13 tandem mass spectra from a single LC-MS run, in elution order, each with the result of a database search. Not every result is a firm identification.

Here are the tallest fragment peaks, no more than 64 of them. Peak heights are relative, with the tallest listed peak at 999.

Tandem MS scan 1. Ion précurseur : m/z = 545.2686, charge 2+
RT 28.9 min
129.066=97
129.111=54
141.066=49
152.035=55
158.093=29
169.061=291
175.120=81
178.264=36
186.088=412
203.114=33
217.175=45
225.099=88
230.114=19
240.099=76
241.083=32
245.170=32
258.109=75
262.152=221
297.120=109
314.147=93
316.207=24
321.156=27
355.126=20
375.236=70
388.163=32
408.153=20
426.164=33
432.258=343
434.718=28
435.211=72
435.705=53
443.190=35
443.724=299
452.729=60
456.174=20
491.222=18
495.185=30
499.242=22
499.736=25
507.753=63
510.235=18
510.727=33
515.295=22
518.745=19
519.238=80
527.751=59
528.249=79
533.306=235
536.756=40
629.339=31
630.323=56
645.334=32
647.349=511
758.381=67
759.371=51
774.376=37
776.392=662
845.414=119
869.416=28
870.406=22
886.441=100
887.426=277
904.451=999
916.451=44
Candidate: GQQENTGLSR
Confidence: 99%
Runners-up: n/a
Species: Rhizobium etli
Fragment assignments:
158.093,a2
169.061,b2-NH3
175.120,y1
186.088,b2
230.114,internal-QE-CO
240.099,internal-QE-H2O
258.109,internal-QE
262.152,y2
297.120,b3-NH3
314.147,b3
375.236,y3
426.164,b4-NH3
432.258,y4
443.190,b4
443.724,y8-H2O++
452.729,y8++
507.753,y9-H2O++
515.295,y5-H2O
533.306,y5
536.756,prec-NH3++
629.339,y6-H2O
630.323,y6-NH3
647.349,y6
758.381,y7-H2O
759.371,y7-NH3
776.392,y7
886.441,y8-H2O
887.426,y8-NH3
904.451,y8

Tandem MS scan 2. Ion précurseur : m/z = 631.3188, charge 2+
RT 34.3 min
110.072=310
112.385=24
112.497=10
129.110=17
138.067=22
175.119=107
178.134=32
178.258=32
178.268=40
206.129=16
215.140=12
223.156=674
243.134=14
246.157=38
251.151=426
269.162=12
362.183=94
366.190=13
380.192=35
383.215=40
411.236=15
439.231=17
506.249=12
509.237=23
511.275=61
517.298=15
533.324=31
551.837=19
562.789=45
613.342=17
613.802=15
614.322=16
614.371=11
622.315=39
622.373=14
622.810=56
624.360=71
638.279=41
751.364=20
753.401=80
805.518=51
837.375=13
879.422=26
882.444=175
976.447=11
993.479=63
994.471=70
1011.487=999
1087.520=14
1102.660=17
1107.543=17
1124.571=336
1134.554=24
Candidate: HIEEEIQHAR
Confidence: 99%
Runners-up: n/a
Species: Rhizobium etli
Fragment assignments:
110.072,Imm-H
175.119,y1
215.140,internal-IE-CO
223.156,a2
243.134,internal-IE
246.157,y2
251.151,b2
362.183,b3-H2O
366.190,y3-NH3
380.192,b3
383.215,y3
506.249,y8++
509.237,b4
511.275,y4
562.789,y9++
622.315,prec-H2O++
622.810,prec-NH3++
624.360,y5
638.279,b5
751.364,b6
753.401,y6
879.422,b7
882.444,y7
993.479,y8-H2O
1011.487,y8
1087.520,b9
1107.543,y9-NH3
1124.571,y9

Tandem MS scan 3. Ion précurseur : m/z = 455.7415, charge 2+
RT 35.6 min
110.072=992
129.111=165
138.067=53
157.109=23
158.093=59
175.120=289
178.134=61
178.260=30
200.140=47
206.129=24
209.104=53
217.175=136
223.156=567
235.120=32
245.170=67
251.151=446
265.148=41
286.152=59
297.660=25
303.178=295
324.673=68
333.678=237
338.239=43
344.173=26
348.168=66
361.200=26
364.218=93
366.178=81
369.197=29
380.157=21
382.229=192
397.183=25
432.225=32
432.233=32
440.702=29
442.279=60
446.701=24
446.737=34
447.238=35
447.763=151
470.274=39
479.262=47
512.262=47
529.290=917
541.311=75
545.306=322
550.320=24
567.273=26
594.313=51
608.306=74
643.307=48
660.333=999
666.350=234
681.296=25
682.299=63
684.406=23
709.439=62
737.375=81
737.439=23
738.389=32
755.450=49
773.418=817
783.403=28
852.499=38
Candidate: HLDIEQR
Confidence: 99%
Runners-up: n/a
Species: Rhizobium etli
Fragment assignments:
110.072,Imm-H
157.109,y1-H2O
158.093,y1-NH3
175.120,y1
223.156,a2
251.151,b2
286.152,y2-NH3
303.178,y2
348.168,b3-H2O
366.178,b3
432.225,y3
446.737,prec-H2O++
447.238,prec-H2O++ isotope
479.262,b4
545.306,y4
608.306,b5
643.307,y5-NH3
660.333,y5
773.418,y6
Probable co-eluting peptide: RAIEAPVR (2+, m/z 456.28): y4 442.279, b4 470.274, b5 541.311, y6 684.406

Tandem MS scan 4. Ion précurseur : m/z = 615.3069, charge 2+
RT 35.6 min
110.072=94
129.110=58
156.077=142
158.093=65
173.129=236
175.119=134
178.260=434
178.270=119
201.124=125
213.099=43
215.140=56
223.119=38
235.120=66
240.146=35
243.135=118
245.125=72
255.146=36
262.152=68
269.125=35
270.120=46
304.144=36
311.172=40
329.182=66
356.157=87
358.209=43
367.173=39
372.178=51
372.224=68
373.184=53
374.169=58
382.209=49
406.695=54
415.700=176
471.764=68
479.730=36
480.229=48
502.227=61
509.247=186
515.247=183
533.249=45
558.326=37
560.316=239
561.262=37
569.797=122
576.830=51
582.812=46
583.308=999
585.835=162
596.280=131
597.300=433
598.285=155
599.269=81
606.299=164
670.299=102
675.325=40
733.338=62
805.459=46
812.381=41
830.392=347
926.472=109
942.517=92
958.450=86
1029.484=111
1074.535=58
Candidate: SIAGAPHSPAAGGH
Confidence: 99%
Runners-up: n/a
Species: Rhizobium etli
Fragment assignments:
110.072,Imm-H
156.077,y1
173.129,a2
201.124,b2
213.099,y2
270.120,y3
311.172,b4-H2O
329.182,b4
367.173,y8++
382.209,b5-H2O
406.695,y9-H2O++
415.700,y9++
479.730,y11++
509.247,y6
515.247,y12++
596.280,y7
606.299,prec-H2O++
733.338,y8
812.381,y9-H2O
830.392,y9
958.450,y11
1029.484,y12
1074.535,b13

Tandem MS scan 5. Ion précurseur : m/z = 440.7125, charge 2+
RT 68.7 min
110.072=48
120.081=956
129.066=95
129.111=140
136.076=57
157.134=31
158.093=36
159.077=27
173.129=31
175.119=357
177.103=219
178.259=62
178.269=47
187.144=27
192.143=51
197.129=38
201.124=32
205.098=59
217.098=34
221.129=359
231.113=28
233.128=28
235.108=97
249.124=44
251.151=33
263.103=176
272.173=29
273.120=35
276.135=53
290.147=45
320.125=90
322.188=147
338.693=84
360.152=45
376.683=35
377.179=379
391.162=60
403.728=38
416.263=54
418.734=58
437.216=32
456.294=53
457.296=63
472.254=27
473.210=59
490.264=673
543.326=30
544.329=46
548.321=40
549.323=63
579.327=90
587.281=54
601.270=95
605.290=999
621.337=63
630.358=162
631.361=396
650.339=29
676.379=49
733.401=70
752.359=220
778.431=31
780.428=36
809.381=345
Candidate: AGFDLSDR
Confidence: 99%
Runners-up: n/a
Species: Rhizobium etli
Fragment assignments:
120.081,Imm-F
129.066,b2
158.093,y1-NH3
173.129,internal-LS-CO
175.119,y1
201.124,internal-LS
235.108,internal-FD-CO
263.103,internal-FD
273.120,y2-NH3
276.135,b3
290.147,y2
320.125,internal-GFD
360.152,y3-NH3
376.683,y6++
377.179,y3
391.162,b4
472.254,y4-H2O
490.264,y4
587.281,y5-H2O
605.290,y5
752.359,y6
809.381,y7
Probable co-eluting peptide: FGPYIQR (2+, m/z 440.74): b2 205.098, y3 416.263, y4 579.327, y5 676.379, y6 733.401

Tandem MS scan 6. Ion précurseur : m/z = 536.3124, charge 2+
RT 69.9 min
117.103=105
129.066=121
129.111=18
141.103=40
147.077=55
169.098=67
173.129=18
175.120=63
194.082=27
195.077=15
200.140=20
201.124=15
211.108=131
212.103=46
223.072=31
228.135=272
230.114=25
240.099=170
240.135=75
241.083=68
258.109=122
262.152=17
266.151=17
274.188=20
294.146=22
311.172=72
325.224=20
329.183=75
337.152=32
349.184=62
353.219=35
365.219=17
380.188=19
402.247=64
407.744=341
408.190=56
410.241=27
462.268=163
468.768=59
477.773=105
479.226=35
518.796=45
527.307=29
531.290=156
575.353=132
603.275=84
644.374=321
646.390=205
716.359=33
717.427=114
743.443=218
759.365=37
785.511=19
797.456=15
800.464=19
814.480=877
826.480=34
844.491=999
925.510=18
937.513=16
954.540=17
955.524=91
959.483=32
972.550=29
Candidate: VQTVLEQVR
Confidence: 99%
Runners-up: n/a
Species: Rhizobium etli
Fragment assignments:
173.129,internal-TV-CO
175.120,y1
200.140,a2
201.124,internal-TV
211.108,b2-NH3
212.103,internal-QT-H2O
228.135,b2
230.114,internal-QT
266.151,y4++
274.188,y2
311.172,b3-H2O
329.183,b3
402.247,y3
410.241,b4-H2O
477.773,y8-H2O++
527.307,prec-H2O++
531.290,y4
644.374,y5
743.443,y6
826.480,y7-H2O
844.491,y7
954.540,y8-H2O
955.524,y8-NH3
972.550,y8
Probable co-eluting peptide: EQPAAILSSR (2+, m/z 536.29): b2 258.109, y2 262.152, y3 349.184, y4 462.268, y5 575.353, y6 646.390, y7 717.427, y8 814.480

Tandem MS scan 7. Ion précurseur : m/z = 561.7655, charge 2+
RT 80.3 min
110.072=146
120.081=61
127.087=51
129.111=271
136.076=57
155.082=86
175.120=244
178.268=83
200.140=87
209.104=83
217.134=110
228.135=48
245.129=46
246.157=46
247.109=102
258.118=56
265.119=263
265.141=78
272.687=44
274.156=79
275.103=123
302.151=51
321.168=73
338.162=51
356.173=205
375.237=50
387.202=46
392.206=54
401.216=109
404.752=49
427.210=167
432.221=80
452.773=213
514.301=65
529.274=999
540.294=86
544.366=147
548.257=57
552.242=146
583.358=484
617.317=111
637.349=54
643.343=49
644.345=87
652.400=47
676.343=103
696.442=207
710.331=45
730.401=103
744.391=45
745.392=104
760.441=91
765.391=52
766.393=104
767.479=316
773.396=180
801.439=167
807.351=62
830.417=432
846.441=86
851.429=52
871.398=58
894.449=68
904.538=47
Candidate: EYGPFPGAER
Confidence: 99%
Runners-up: n/a
Species: Rhizobium etli
Fragment assignments:
120.081,Imm-F
136.076,Imm-Y
175.120,y1
265.119,a2
265.141,y5++
275.103,b2-H2O
302.151,internal-GPF
387.202,y7++
432.221,y4
529.274,y5
676.343,y6
773.396,y7
830.417,y8
Probable co-eluting peptide: AFHALPPLTR (2+, m/z 561.83): b3 356.173, b4 427.210, b5 540.294, y5 583.358, b6 637.349, y6 696.442, y7 767.479, y8 904.538

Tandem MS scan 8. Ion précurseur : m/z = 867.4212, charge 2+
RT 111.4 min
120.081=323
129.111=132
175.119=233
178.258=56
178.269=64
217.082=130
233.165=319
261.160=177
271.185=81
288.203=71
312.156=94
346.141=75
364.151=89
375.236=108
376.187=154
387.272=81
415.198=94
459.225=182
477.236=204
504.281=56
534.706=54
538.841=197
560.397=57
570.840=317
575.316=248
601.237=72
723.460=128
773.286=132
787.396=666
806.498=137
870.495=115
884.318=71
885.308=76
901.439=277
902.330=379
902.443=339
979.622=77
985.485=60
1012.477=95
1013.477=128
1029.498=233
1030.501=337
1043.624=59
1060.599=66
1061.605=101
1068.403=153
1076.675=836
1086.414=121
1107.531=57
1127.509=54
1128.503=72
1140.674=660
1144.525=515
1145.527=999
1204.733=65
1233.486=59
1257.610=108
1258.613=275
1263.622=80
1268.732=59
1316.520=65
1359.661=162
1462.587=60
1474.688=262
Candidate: LFDTIDQNPDAETVR
Confidence: 99%
Runners-up: n/a
Species: Rhizobium etli
Fragment assignments:
120.081,Imm-F
175.119,y1
233.165,a2
261.160,b2
346.141,internal-FDT-H2O
364.151,internal-FDT
375.236,y3
376.187,b3
459.225,b4-H2O
477.236,b4
504.281,y4
575.316,y5
787.396,y7
901.439,y8
1012.477,y9-NH3
1029.498,y9
1127.509,y10-NH3
1128.503,y10-NH3 isotope
1144.525,y10
1257.610,y11

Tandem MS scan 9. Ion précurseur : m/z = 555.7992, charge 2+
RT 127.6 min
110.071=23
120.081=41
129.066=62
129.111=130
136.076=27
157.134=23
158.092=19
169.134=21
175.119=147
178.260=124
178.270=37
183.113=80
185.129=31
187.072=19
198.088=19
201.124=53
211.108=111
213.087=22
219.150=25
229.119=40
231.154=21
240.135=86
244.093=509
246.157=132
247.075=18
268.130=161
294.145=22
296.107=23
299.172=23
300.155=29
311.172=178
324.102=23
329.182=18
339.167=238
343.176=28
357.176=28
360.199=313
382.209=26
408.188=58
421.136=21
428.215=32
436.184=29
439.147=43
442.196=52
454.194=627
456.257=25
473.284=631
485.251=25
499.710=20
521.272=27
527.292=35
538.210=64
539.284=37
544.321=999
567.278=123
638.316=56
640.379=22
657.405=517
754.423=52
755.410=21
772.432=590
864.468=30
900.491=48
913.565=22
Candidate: [-17.0265]-QVGADLALNAR
Confidence: 99%
Runners-up: n/a
Species: Rhizobium etli
Fragment assignments:
129.066,internal-GA
157.134,internal-LA-CO
158.092,y1-NH3
175.119,y1
183.113,a2
185.129,internal-LA
187.072,internal-AD
201.124,internal-DL-CO
211.108,b2
229.119,internal-DL
240.135,a3
244.093,internal-GAD
246.157,y2
268.130,b3
299.172,internal-ALN
300.155,internal-ADL
311.172,a4
339.167,b4
343.176,y3-NH3
357.176,internal-GADL
360.199,y3
436.184,b5-H2O
454.194,b5
456.257,y4-NH3
473.284,y4
527.292,y5-NH3
539.284,a6
544.321,y5
567.278,b6
638.316,b7
640.379,y6-NH3
657.405,y6
754.423,y7-H2O
755.410,y7-NH3
772.432,y7
900.491,y9

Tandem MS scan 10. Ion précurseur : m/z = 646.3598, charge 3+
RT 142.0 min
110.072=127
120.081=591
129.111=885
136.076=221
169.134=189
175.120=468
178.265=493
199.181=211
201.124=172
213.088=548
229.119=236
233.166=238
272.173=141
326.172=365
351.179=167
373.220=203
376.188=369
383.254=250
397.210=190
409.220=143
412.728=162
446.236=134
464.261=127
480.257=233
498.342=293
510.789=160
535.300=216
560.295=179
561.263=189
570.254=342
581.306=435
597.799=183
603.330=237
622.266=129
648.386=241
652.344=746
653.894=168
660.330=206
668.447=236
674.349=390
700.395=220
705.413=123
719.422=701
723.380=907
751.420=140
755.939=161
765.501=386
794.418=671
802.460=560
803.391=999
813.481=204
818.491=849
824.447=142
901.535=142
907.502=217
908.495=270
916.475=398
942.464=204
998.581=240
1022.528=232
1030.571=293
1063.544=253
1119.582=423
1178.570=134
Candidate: VNHIAIAVPDLAAATAAYR
Confidence: 99%
Runners-up: n/a
Species: Rhizobium etli
Fragment assignments:
110.072,Imm-H
136.076,Imm-Y
175.120,y1
326.172,internal-PDL
351.179,b3
397.210,internal-PDLA
409.220,y3
464.261,b4
480.257,y4
535.300,b5
560.295,y11++
581.306,y5
648.386,b6
652.344,y6
719.422,b7
723.380,y7
794.418,y8
818.491,b8
907.502,y9
1022.528,y10
1030.571,b10
1119.582,y11
Probable co-eluting peptide: LDFIELDEAAR (2+, m/z 646.33): b2 229.119, b3 376.188, y4 446.236, y5 561.263, y6 674.349, y7 803.391, y8 916.475, y9 1063.544, y10 1178.570

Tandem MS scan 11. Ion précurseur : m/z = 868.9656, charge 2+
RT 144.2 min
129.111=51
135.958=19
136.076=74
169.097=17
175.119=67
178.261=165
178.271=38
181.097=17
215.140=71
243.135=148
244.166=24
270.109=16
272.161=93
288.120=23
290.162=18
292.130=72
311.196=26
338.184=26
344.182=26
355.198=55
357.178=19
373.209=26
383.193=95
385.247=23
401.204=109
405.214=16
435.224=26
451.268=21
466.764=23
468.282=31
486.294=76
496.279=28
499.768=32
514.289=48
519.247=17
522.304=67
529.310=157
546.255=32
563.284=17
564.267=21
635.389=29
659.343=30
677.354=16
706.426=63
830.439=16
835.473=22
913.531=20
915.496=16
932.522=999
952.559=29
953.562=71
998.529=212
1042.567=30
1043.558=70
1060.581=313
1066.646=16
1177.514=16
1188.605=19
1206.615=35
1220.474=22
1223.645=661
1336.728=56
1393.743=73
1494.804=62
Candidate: LETGIYQPEAIALYR
Confidence: 99%
Runners-up: n/a
Species: Rhizobium etli
Fragment assignments:
136.076,Imm-Y
175.119,y1
215.140,a2
243.135,b2
270.109,internal-ETG-H2O
272.161,internal-TGI
288.120,internal-ETG
292.130,internal-YQ
338.184,y2
344.182,b3
373.209,a4
383.193,b4-H2O
401.204,b4
405.214,internal-IYQ
435.224,internal-TGIY
451.268,y3
466.764,y8++
486.294,a5
496.279,b5-H2O
514.289,b5
522.304,y4
635.389,y5
659.343,b6-H2O
677.354,b6
706.426,y6
835.473,y7
915.496,y8-NH3
932.522,y8
1042.567,y9-H2O
1043.558,y9-NH3
1060.581,y9
1206.615,y10-NH3
1223.645,y10
1336.728,y11
1393.743,y12
1494.804,y13

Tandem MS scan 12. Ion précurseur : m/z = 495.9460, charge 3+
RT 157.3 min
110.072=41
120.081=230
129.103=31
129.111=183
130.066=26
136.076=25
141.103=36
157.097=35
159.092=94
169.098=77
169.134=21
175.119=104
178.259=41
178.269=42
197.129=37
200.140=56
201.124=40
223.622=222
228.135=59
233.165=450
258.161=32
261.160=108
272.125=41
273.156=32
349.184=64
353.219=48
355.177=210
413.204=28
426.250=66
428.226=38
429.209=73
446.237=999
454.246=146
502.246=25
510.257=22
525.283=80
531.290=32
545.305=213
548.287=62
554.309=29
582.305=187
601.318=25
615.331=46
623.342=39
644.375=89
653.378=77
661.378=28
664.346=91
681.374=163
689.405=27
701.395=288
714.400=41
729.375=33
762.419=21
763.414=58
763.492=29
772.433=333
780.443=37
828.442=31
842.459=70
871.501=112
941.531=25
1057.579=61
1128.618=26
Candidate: FIPAWVAGVVPSSR
Confidence: 99%
Runners-up: n/a
Species: Rhizobium etli
Fragment assignments:
120.081,Imm-F
129.103,internal-GV-CO
141.103,internal-PA-CO
157.097,internal-GV
159.092,Imm-W
169.098,internal-PA
169.134,internal-VP-CO
175.119,y1
197.129,internal-VP
223.622,y4++
228.135,internal-VAG
233.165,a2
261.160,b2
272.125,internal-PSS
273.156,y5++
349.184,y3
353.219,internal-GVVP
355.177,internal-PAW
428.226,y4-H2O
429.209,y4-NH3
446.237,y4
454.246,internal-PAWV
525.283,internal-PAWVA
545.305,y5
582.305,internal-PAWVAG
615.331,b5
644.375,y6
701.395,y7
714.400,b6
772.433,y8
842.459,b8
871.501,y9
941.531,b9
1057.579,y10
1128.618,y11

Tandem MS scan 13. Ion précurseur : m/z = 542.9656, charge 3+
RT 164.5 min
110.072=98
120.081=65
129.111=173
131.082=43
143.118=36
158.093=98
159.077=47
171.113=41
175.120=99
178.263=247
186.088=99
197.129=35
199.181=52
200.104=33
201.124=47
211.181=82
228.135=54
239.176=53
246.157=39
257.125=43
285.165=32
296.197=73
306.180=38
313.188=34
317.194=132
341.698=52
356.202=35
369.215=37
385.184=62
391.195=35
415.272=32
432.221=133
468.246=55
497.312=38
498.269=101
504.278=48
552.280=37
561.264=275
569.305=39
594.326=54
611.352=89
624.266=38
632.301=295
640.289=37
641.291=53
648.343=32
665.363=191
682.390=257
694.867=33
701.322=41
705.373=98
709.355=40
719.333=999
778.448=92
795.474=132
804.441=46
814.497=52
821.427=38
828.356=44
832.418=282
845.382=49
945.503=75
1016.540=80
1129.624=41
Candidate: NAAQILALISAEDAAR
Confidence: 60%
Runners-up: NAAQILALLSAEDAAR, probability 35%
Leucine and isoleucine cannot be told apart here.
Fragment assignments for the leading candidate:
131.082,internal-SA-CO
158.093,a2
159.077,internal-SA
175.120,y1
186.088,b2
200.104,internal-AQ
201.124,internal-IS
246.157,y2
257.125,b3
313.188,internal-AQI
317.194,y3
385.184,b4
432.221,y4
498.269,b5
561.264,y5
594.326,b6-NH3
611.352,b6
632.301,y6
665.363,b7-NH3
682.390,b7
701.322,y7-H2O
719.333,y7
778.448,b8-NH3
795.474,b8
832.418,y8
945.503,y9
1016.540,y10
1129.624,y11

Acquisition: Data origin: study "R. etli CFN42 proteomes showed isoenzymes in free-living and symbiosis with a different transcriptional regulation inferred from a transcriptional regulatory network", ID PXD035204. Material from Rhizobium etli CFN 42 was analysed. Sample conditions: strain: CFN42; material: free-living cells; setting: free-living culture; time: 6 h growth; medium: minimal medium with ammonium chloride and succinate. The proteins had been digested by trypsin. The mass spectrometer used was LTQ, with HCD as the fragmentation method.